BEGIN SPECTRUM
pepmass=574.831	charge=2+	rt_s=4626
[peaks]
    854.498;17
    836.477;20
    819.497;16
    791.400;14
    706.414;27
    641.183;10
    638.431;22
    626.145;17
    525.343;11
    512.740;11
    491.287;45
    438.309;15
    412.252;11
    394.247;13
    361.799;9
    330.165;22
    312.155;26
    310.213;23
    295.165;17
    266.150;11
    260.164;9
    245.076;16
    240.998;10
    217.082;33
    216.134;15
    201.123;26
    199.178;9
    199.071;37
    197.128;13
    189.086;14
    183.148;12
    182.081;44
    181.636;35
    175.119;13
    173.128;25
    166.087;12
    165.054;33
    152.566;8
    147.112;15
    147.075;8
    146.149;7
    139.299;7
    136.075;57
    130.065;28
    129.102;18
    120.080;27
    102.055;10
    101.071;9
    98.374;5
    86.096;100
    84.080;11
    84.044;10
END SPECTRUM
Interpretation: ESLLSKPVIY
Estimated confidence: high, 99%
Bonds covered: 6 of 9 | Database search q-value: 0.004 | Precursor neutral mass: 1147.647 Da | Termini: one end was not made by the enzyme | Residues the ladder does not order: E1-S2, S5-K6, P7-V8
Fragment matches: {"Imm-E-H2O": 84.044, "Imm-K-NH3": 84.080, "Imm-L/I": 86.096, "a1+": 102.055, "Imm-Y": 136.075, "internal SL-CO": 173.128, "y1+": 182.081, "a2+": 189.086, "internal PV": 197.128, "b2-H2O+": 199.071, "internal SL": 201.123, "internal SK": 216.134, "b2+": 217.082, "y2+": 295.165, "internal PVI": 310.213, "b3-H2O+": 312.155, "b3+": 330.165, "internal KPVI": 438.309, "y4+": 491.287, "y6+": 706.414, "y7+": 819.497, "b8+": 854.498}

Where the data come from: The sample originates from Arabidopsis thaliana. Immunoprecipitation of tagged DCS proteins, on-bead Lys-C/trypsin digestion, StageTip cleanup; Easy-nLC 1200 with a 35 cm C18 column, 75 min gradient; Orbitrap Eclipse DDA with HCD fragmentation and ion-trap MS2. Sample conditions: genotype: DCS2 overexpression (YFP tag); treatment: immunoprecipitation bait DCS2 (YFP tag). The proteins had been digested by trypsin. Fragmentation method: HCD.